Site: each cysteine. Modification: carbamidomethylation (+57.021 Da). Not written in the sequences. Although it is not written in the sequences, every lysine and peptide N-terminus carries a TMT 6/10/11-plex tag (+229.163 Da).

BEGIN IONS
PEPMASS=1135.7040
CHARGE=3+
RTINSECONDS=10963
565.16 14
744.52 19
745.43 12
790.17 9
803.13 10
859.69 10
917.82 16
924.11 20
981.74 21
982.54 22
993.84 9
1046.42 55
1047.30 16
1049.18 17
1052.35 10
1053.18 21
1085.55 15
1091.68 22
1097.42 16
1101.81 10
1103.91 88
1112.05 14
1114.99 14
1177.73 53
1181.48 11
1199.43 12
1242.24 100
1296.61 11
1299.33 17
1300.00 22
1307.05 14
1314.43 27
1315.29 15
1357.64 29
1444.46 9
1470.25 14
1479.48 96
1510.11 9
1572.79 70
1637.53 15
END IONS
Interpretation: AIHS[Phospho]S[Phospho]DEDEDDDDEEDFEDDDEWED
Confidence: 90%
Next best: none in contention
Modified residues: phosphorylation on S4 and phosphorylation on S5
Formula: C128[13C]4H180N29[15N]O72P2
Calculated mass: 3404.0926 Da
Precursor mass error: -0.7 ppm
Intensity explained: 46%
Backbone bonds with an ion: 8 of 24
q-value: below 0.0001
What each peak is: 565.16 -> b7++, 790.17 -> y6-H2O, 859.69 -> b12++, 981.74 -> b14++, 1046.42 -> b15++, 1052.35 -> y8, 1103.91 -> b16++, 1177.73 -> b17++, 1181.48 -> y9-H2O, 1199.43 -> y9, 1242.24 -> b18++, 1299.33 -> b19++, 1314.43 -> y10, 1315.29 -> y10 M+1, 1470.25 -> b22-H2O++

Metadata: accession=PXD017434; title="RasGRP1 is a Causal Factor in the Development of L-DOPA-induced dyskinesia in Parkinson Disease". The sample is from Mus musculus. Sample details: material: striatum; treatment: L-DOPA; extract: phosphopeptide enrichment (Fe-NTA). Protein cleavage by trypsin. Acquired on Orbitrap Fusion with CID. Fragment masses are of low resolution, good to about 0.5 m/z.